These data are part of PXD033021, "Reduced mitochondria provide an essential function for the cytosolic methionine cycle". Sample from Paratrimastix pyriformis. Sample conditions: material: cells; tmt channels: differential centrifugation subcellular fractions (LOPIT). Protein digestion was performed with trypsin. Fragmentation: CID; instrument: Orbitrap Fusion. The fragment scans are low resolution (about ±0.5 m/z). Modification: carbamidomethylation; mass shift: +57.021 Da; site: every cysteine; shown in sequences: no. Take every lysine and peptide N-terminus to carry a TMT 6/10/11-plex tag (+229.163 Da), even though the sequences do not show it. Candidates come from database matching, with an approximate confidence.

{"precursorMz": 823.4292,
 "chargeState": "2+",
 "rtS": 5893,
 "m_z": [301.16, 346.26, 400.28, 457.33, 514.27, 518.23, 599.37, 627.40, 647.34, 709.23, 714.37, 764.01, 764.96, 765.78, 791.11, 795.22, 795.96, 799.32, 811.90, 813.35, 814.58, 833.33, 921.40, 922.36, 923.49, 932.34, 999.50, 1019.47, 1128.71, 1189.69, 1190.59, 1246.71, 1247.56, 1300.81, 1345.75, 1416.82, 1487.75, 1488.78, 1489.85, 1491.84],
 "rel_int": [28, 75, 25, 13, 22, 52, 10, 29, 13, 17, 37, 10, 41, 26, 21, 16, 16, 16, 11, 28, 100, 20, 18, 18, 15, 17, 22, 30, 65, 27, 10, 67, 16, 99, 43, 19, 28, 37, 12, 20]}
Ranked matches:
1. AVGGLSVWEGDNGR, confident, 99%
Formula: C68[13C]4H113N20[15N]O23
Mass error: +1.0 ppm
Matched intensity: 71%
Bond coverage: 10 of 13
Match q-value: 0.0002
Protein match: Right handed beta helix domain-containing protein (PAPYR_3208, A0ABQ8UN16)
Location: 258-271
Precursor neutral mass: 1644.844 Da
Fragment assignments: 814.58 (p-H2O(2+)) | 1300.81 (b11) | 346.26 (y3) | 1246.71 (y12) | 1128.71 (b9) | 518.23 (y5) | 1345.75 (y13) | 714.37 (b6) | 1019.47 (y9) | 627.40 (b5) | 301.16 (b1) | 813.35 (b7) | 1189.69 (y11) | 400.28 (b2) | 999.50 (b8) | 514.27 (b4) | 833.33 (y7) | 932.34 (y8) | 1247.56 (y12 M+1) | 647.34 (y6) | 457.33 (b3) | 1190.59 (y11 M+1) | 599.37 (a5)